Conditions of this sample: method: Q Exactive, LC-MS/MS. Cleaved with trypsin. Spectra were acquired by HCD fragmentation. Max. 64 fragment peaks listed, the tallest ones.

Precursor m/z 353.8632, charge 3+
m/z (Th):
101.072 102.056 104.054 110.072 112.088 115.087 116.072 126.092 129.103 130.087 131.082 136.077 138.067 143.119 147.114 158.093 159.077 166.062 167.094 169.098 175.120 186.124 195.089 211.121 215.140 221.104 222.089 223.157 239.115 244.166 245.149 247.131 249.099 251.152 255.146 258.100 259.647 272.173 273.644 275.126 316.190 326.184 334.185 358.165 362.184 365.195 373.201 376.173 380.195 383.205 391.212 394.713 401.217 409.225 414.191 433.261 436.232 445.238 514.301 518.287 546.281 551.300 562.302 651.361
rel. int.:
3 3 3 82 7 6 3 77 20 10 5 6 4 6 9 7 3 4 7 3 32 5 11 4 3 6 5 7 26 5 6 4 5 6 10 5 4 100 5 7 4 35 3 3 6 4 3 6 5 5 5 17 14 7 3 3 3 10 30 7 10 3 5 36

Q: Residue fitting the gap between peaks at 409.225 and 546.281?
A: Here the gap is 137.056, a match for histidine (H) with its residue mass of 137.059.

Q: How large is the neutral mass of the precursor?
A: That works out to 1058.568 Da: (m/z − 1.00728) × 3.

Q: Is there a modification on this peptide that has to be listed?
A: Yes, the peptide bears acetylation on the N-terminus.

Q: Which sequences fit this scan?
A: [+42.0106]-KTHHIEPR - probable, 95%

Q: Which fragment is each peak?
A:
imm(E)	102.06
imm(H)	110.07
imm(R-NH3)	112.09
a1	143.12
y1-NH3	158.09
y1	175.12
int TH-CO	211.12
int TH-H2O	221.10
int HI-CO	223.16
int TH	239.12
a2	244.17
int HH-CO	247.13
int HI	251.15
y2-NH3	255.15
y2	272.17
b4^2	273.64
int HH	275.13
y5^2	326.18
int THH-H2O	358.17
int HIE-H2O	362.18
int THH	376.17
int HIE	380.20
y3-H2O	383.21
b3-H2O	391.21
y3	401.22
b3	409.23
y7-H2O^2	436.23
y7^2	445.24
y4	514.30
a4	518.29
b4	546.28
y5	651.36

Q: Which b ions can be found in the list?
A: b3 and b4.

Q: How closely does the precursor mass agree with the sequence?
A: Theoretical m/z 353.8613; mass error +5.3 ppm.

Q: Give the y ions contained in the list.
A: y1, y2, y3, y4, y5 and y7.

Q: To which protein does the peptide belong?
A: Peroxisomal bifunctional enzyme (EHHADH, Q08426), residues 605 to 612.